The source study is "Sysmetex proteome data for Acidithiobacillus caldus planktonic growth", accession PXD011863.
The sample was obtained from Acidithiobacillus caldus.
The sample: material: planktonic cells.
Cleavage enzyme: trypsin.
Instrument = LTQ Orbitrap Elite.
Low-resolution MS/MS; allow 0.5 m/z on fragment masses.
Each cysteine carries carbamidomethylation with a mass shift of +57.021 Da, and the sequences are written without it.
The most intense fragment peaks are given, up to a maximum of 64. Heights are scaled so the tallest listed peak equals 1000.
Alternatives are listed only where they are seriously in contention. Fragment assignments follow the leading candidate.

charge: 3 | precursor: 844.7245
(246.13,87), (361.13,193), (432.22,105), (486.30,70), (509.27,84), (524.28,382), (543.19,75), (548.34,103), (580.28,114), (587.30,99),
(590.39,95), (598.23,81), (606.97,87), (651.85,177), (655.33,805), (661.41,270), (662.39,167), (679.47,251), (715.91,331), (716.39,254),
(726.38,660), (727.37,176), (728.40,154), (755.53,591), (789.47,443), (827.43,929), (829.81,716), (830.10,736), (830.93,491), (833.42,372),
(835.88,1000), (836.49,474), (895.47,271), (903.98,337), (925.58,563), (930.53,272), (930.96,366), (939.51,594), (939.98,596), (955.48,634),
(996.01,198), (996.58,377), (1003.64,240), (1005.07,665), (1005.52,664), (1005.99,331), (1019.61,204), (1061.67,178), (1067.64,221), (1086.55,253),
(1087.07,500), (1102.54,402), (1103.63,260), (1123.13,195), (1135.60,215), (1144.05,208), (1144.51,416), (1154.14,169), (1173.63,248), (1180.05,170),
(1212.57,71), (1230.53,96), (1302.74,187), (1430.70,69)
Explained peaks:
246.13: y2
361.13: y3
486.30: b5-17
524.28: y4
543.19: b6-17
587.30: b11^2+
651.85: b12^2+
655.33: y5
715.91: b13^2+
716.39: b7
726.38: y6
727.37: y6 isotope
789.47: b14^2+
903.98: b16^2+
930.53: b17-18^2+
939.51: b17^2+
955.48: y8
996.01: b18-18^2+
1005.07: b18^2+
1086.55: b19^2+
1102.54: y9
1103.63: y9 isotope
1144.05: b20^2+
1173.63: b11
1212.57: y10-18
1230.53: y10
1302.74: b12
1430.70: b13
Possible sequences:
  SMGNIGRNTELEQFTQAMYDAR: high
PTMs: none | Formula: C105H166N32O37S2 | Theoretical neutral mass: 2531.1533 Da | Error: -0.6 ppm | Intensity explained: 40% | Bond coverage: 10 of 21 | From protein: Heavy metal-binding domain-containing protein (BAE27_15630, A0A1E7YIQ0) | Residues whose order the peaks leave open: S1-R7, N8-L11, T15-Q16, A21-R22